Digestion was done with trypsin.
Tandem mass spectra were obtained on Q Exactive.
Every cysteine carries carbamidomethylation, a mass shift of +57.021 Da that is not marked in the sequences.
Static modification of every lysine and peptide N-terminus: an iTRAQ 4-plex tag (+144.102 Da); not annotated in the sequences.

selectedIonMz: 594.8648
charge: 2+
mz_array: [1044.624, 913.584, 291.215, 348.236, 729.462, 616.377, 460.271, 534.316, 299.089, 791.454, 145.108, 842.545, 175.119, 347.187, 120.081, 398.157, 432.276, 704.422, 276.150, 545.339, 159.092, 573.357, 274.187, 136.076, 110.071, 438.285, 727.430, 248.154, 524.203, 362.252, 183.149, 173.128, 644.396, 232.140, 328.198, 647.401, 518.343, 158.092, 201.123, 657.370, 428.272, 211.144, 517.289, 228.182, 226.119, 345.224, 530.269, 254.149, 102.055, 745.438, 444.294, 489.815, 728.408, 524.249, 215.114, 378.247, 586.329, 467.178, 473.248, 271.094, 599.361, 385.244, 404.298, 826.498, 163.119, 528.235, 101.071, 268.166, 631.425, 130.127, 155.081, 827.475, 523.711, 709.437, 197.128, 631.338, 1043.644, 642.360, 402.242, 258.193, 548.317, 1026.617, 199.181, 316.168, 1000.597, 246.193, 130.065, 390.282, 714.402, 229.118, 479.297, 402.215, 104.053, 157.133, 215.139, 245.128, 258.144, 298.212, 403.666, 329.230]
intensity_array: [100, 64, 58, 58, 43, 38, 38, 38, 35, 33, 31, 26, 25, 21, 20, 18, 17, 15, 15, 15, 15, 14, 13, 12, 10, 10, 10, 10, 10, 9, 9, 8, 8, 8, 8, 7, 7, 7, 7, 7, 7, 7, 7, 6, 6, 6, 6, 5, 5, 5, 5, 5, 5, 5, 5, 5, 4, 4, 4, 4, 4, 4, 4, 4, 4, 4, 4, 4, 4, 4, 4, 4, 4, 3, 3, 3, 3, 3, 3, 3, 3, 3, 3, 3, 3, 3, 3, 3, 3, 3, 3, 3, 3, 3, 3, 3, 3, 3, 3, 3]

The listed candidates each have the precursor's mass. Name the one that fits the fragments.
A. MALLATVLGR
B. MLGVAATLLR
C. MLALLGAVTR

A

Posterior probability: 99%
Annotated peaks:
- 175.119: y(1)
- 232.140: y(2)
- 345.224: y(3)
- 444.294: y(4)
- 545.339: y(5)
- 616.377: y(6)
- 729.462: y(7)
- 842.545: y(8)
- 913.584: y(9)
- 276.150: b(1)
- 347.187: b(2)
- 460.271: b(3)
- 573.357: b(4)
- 644.396: b(5)
- 745.438: b(6)
- 158.092: y(1)-NH3
- 215.114: y(2)-NH3
- 328.198: y(3)-NH3
- 727.430: b(6)-H2O
- 826.498: b(7)-H2O
- 248.154: a(1)
- 432.276: a(3)
- 298.212: internal ALL
- 385.244: internal LATV
- 104.053: imm(M)
- 145.108: intact tag